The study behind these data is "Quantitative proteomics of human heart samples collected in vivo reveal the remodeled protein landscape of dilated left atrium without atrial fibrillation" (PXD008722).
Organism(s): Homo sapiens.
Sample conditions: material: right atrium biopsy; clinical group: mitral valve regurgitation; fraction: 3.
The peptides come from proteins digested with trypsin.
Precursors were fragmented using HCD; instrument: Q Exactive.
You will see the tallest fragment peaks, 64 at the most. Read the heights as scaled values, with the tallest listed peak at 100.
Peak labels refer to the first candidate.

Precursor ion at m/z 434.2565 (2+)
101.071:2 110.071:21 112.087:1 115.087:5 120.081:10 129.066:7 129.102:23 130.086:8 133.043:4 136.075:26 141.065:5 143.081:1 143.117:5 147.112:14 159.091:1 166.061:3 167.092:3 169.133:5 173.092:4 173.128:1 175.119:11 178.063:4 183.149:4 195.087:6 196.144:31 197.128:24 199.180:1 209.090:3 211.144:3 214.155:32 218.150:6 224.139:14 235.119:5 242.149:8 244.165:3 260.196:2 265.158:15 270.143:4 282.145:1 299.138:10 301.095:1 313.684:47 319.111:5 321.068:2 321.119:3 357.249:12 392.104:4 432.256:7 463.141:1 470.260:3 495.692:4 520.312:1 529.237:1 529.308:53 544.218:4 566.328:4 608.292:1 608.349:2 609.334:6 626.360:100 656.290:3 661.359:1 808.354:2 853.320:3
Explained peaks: a1 at 101.071 | R-NH3 immonium at 112.087 | y1 at 175.119 | LP-CO internal at 183.149 | LP internal at 211.144 | a2 at 214.155 | b2-H2O at 224.139 | b2 at 242.149 | y5++ at 265.158 | PPS internal at 282.145 | y6++ at 313.684 | y4 at 432.256 | y5 at 529.308 | y6-H2O at 608.349 | y6-NH3 at 609.334 | y6 at 626.360
Sequence: QLPPSVAR (98%)
Modifications: none; Mass error: +1.2 ppm; Share of listed intensity explained: 50%; Bonds covered: 4 of 7; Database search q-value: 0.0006; Source protein: Ubiquinone biosynthesis monooxygenase COQ6, mitochondrial (COQ6, Q9Y2Z9); Species: Homo sapiens; Stretches of unproven order: Q1-L2, S5-A7